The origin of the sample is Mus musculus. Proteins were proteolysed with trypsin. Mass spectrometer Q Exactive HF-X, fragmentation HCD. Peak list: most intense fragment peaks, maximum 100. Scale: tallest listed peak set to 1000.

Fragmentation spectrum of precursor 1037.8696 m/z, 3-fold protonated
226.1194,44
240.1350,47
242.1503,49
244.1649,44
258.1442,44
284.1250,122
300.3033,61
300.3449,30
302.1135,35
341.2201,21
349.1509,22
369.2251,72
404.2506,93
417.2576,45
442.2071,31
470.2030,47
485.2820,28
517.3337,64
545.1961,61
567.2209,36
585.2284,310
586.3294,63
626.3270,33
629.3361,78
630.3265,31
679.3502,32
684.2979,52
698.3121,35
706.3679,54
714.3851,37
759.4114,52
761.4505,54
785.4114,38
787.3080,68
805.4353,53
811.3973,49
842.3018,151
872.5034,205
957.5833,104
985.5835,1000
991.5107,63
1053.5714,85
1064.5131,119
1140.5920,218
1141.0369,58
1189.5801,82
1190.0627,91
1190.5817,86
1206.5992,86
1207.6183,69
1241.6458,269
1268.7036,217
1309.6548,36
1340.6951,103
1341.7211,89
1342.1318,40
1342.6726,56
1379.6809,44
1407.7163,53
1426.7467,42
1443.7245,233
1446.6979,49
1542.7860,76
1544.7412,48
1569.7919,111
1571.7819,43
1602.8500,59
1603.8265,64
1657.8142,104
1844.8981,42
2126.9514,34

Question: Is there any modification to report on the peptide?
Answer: Modifications to report: none.

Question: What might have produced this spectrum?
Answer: AAFVRDVLLPGEWDVCVTSYEMLIKEK
Conf.: 0.99

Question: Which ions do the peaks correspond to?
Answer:
mz,ion
985.58,b9
585.23,int. PGEWD
1241.65,y10
1443.72,y12
1140.59,y9
1268.70,b12
872.50,b8
284.13,int. PGE
1569.79,b14
1657.81,y14
957.58,a9
1340.70,y11
404.25,y3
1053.57,y8
1542.79,y13
517.33,y4
761.45,y6
684.30,int. PGEWDV
759.41,b7
470.20,int. PGEW
258.14,y2-H2O
785.41,b14^2+
302.11,int. WD

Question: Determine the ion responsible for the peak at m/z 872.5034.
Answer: It is b8 at m/z 872.5034: the first 8 residues (AAFVRDVL), charge 1+.